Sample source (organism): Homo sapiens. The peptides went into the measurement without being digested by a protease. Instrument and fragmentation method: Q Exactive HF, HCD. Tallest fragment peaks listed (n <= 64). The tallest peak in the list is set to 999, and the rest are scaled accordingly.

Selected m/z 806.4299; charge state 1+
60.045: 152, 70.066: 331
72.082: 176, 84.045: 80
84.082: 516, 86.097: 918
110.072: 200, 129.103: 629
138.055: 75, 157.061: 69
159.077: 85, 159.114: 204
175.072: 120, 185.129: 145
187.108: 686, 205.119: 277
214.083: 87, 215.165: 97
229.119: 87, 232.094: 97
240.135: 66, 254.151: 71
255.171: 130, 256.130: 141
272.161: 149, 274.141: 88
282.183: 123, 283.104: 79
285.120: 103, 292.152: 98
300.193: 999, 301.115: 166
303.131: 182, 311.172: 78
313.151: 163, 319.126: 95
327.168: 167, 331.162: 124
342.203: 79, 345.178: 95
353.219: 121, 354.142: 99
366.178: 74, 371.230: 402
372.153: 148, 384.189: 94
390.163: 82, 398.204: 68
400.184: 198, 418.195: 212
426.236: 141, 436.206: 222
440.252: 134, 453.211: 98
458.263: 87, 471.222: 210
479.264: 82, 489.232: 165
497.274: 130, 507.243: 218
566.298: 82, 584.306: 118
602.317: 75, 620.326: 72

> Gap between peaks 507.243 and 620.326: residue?
Gap of 113.083 observed, consistent with residue mass 113.084 for leucine or isoleucine (L/I).

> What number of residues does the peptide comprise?
Its length is 9 residues.

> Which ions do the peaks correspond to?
{"60.045": "a1", "72.082": "Imm-V", "86.097": "Imm-L/I", "157.061": "internal SS-H2O", "159.077": "internal AS", "159.114": "a2", "175.072": "internal SS", "185.129": "internal IA", "187.108": "b2", "205.119": "y2", "214.083": "internal SGS-H2O", "232.094": "internal SGS", "254.151": "internal IAS-H2O", "272.161": "internal IAS", "274.141": "y3-H2O", "292.152": "y3", "300.193": "b3", "303.131": "internal ASGS", "319.126": "internal SGSS", "331.162": "y4-H2O", "353.219": "b4-H2O", "371.230": "b4", "418.195": "y5-H2O", "436.206": "y5", "440.252": "b5-H2O", "458.263": "b5", "489.232": "y6-H2O", "497.274": "b6-H2O", "507.243": "y6", "584.306": "b7-H2O", "602.317": "b7", "620.326": "y7"}

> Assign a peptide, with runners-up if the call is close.
SVIASGSSV - 99%

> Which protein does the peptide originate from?
Histone-arginine methyltransferase CARM1 (CARM1, Q86X55), residues 522 to 530.

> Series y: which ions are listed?
y2, y3, y5, y6 and y7.